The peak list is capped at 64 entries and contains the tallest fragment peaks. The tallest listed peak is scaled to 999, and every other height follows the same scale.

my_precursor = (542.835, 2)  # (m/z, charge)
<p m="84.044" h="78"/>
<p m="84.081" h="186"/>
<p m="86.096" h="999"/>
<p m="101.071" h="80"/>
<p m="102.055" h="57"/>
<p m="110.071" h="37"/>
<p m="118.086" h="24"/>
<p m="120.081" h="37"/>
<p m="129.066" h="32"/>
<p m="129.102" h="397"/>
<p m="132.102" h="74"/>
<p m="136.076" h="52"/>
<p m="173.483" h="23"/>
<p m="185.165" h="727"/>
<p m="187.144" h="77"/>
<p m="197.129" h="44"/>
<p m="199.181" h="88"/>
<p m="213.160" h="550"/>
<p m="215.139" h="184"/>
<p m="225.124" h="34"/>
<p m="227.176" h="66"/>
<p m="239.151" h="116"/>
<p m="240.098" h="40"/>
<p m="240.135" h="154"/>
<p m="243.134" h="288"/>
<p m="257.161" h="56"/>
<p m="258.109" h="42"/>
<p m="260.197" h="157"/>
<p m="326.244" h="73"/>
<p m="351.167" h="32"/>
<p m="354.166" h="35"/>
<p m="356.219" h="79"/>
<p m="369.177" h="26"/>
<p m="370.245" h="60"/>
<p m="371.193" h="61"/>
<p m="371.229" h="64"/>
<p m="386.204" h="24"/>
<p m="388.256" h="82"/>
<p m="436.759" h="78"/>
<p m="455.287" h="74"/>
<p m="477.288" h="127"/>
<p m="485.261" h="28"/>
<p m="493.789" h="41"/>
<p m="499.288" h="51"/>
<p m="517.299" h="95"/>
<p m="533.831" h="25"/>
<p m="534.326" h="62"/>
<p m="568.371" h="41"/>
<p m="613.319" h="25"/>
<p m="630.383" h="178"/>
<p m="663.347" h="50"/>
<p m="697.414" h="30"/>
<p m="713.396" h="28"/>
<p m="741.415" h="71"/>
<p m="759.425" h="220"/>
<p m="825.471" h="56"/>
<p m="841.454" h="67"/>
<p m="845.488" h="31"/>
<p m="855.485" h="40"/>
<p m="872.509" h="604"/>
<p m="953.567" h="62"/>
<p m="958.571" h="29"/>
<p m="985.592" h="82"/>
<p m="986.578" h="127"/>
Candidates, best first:
* VLLEIQKEL [80%]
* VLLELEKIQ [10%]
Another sequence also explains some of the peaks.
Observed mass: 1083.655 Da
Annotated peaks (best match):
ion	m/z
imm(L/I)	86.10
a2+	185.17
y7+	872.51
b2+	213.16
y2-H2O+	243.13
y6+	759.43
imm(K-NH3)	84.08
y5+	630.38
b8++	477.29
y4+	517.30
int LL-CO	199.18
y8+	985.59
imm(Q)	101.07
int LLE	356.22
y7++	436.76
imm(E-H2O)	84.04
b4+	455.29
y1+	132.10
b3+	326.24
y6-H2O+	741.42
int LL	227.18
y3-H2O+	371.23
precursor-NH3++	534.33
b8+	953.57
int EIQ	371.19
int IQK	370.25
imm(E)	102.06
int QK	257.16
y4-H2O+	499.29
b5+	568.37
y7-NH3+	855.49
precursor-H2O++	533.83
int QKE	386.20

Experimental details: Organism of origin: Homo sapiens. Experimental condition: run type: fraction series; strain: SK-N-MC expressing HLA-A*02:01; material: cells; health: Ewing sarcoma; treatment: interferon gamma; dose: 100 IU/mL; time: 24 h; extract: HLA class I peptides (bb7.2 immunoprecipitation); fraction: 6. No protease was added before measurement. Instrument and fragmentation method: Orbitrap Fusion, HCD.